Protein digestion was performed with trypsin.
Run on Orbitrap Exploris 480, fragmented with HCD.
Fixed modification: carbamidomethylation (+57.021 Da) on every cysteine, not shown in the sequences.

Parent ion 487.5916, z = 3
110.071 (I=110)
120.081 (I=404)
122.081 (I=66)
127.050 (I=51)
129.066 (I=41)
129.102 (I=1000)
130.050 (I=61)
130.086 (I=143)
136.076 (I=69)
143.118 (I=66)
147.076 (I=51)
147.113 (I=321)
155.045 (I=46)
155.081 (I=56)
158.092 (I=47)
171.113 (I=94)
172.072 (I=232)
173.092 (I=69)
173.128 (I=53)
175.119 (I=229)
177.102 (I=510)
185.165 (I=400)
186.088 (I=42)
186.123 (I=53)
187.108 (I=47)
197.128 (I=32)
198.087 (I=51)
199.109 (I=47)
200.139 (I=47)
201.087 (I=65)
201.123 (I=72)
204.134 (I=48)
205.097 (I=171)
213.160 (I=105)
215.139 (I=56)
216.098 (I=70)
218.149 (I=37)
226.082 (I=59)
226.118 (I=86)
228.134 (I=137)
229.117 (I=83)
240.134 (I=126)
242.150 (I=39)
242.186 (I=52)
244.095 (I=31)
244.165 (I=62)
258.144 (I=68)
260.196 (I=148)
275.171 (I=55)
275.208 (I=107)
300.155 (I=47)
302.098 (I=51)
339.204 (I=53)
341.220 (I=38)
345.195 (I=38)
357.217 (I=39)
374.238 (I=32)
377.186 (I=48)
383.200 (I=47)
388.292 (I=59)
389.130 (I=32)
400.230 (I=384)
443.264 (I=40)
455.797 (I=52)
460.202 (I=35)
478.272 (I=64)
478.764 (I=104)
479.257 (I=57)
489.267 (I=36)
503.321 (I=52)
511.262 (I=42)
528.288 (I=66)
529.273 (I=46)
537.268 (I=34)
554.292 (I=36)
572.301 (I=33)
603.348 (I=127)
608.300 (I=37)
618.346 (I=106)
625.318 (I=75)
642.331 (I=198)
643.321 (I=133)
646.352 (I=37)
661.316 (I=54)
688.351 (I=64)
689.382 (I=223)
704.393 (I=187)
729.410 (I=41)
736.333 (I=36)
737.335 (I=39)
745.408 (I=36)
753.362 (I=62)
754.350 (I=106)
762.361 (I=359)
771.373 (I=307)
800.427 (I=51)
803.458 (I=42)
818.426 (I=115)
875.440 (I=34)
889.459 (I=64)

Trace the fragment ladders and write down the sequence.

The uncharged mass of the precursor at m/z 487.5916 (3+) is 1459.753 Da.

y ladder as read from the C-terminus, with water plus a proton (19.018) as the base:
y1 147.113: +128.095 = K
y2 275.208: +128.095 = K
y3 388.292: +113.084 = L/I
y4 503.321: +115.029 = D
y5 618.346: +115.025 = D
y6 689.382: +71.036 = A
y7 818.426: +129.044 = E
y8 889.459: +71.033 = A
From the last y ion to the intact peptide (MH+): 571.30 = a gap, left open

b ions, from the N-terminus, starting at a proton (1.007):
b2 258.144: +257.137 = perhaps E + K, or R + T (order unknown)
b3 357.217: +99.073 = V
b5 572.301: +215.084 = perhaps N + T, or Q + S (order unknown)

That gives [257.137]V[215.084]AEADDLKK; these steps do not settle the rest. L is written for L/I.

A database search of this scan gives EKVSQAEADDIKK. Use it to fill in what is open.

EK weighs 257.138, for the gap of 257.137.
SQ weighs 215.091, for the gap of 215.084.
Total: 1459.752 Da calculated, 1459.753 Da from the precursor.

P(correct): 99%
Peak labels: y1-H2O = 129.102 | y1-NH3 = 130.086 | y1 = 147.113 | b2-H2O = 240.134 | b2 = 258.144 | y2 = 275.208 | b3-H2O = 339.204 | y6²⁺ = 345.195 | b3 = 357.217 | y3 = 388.292 | y4 = 503.321 | b5-H2O = 554.292 | b5 = 572.301 | y5 = 618.346 | y6 = 689.382 | y7 = 818.426 | y8 = 889.459